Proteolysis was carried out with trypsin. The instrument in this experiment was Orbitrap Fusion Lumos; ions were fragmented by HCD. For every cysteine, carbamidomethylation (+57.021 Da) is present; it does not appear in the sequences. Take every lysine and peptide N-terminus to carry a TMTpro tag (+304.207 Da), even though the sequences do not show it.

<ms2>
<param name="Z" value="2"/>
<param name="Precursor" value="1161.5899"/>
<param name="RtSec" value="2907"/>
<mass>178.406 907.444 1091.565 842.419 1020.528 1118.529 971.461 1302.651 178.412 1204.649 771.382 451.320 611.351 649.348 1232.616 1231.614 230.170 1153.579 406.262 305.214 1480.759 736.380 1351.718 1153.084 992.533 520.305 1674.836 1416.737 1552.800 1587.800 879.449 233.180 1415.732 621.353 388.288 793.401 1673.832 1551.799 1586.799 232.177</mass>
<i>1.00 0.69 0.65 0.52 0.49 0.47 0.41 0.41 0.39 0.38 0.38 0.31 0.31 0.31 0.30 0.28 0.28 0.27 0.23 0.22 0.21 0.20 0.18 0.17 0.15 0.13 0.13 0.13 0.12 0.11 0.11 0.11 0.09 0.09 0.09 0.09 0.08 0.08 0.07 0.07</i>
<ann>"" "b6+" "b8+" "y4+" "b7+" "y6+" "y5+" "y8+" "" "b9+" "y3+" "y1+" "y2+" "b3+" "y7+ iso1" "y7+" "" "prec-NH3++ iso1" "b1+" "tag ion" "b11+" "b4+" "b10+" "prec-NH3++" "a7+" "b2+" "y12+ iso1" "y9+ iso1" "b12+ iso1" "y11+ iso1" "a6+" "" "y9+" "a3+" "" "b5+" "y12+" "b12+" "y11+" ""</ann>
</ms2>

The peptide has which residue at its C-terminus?
K = lysine.

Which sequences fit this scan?
1. TNESGNIALFEACCK, 99%

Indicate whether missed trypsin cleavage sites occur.
No site was missed.

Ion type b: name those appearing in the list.
b1, b2, b3, b4, b5, b6, b7, b8, b9, b10, b11 and b12.